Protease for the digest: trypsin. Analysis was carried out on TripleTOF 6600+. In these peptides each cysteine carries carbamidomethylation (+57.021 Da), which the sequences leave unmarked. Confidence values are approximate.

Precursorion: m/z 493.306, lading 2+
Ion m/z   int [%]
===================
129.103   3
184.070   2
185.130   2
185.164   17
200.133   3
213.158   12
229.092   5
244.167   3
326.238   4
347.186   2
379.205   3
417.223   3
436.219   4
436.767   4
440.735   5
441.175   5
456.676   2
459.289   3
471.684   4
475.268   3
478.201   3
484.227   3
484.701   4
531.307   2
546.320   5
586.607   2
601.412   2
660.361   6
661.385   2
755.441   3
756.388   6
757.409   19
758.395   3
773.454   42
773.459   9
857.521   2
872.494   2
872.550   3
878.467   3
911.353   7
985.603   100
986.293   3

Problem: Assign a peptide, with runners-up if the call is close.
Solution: IVINSSKPK, 99%

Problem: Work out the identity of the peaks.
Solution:
ion	m/z
a2	185.164
b2	213.158
y2	244.167
b3	326.238
y8++	436.767
y4	459.289
y5	546.320
y6	660.361
y7-H2O	755.441
y7	773.454
p	985.603

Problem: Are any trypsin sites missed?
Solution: None were missed.

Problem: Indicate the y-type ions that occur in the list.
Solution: y2, y4, y5, y6, y7 and y8.